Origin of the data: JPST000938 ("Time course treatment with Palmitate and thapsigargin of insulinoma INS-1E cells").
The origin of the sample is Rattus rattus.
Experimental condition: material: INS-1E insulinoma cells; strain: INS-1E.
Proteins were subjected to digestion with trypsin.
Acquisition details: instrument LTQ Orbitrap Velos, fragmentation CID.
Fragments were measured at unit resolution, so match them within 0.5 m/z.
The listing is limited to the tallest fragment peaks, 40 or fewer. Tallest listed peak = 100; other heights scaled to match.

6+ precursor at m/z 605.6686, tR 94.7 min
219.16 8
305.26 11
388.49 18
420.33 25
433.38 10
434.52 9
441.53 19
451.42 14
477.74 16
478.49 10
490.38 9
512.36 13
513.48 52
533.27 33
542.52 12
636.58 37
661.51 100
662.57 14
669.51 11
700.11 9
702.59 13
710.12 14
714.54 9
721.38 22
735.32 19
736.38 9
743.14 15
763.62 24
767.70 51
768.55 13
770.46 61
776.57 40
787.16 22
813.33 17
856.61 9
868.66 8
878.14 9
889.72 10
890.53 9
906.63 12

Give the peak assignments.
y1 at 451.42 | y6²⁺ at 513.48 | y8²⁺ at 636.58 | y9²⁺ at 710.12 | y10²⁺ at 767.70 | y16³⁺ at 721.38 | y17³⁺ at 770.46 | b1 at 420.33 | b2 at 533.27 | b3 at 661.51 | b4 at 776.57 | b5 at 889.72 | b7²⁺ at 735.32 | b8²⁺ at 763.62 | b9²⁺ at 813.33 | y1-H2O at 433.38 | y3-H2O at 702.59 | b3 isotope at 662.57

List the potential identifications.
{"[+304.2054]-DIQDLK[+304.2054]FGVEQDVDM[+15.9949]VFASFIRK[+304.2054]": "99%"}

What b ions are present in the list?
b1, b2, b3, b4, b5, b7, b8 and b9.

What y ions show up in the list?
y1, y6, y8, y9, y10, y16 and y17.

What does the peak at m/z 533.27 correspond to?
Assignment for m/z 533.27: b2, i.e. the first 2 residues (DI), charge 1+.

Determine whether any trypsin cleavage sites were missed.
The enzyme failed to cut after K6 and R22, giving a count of 2.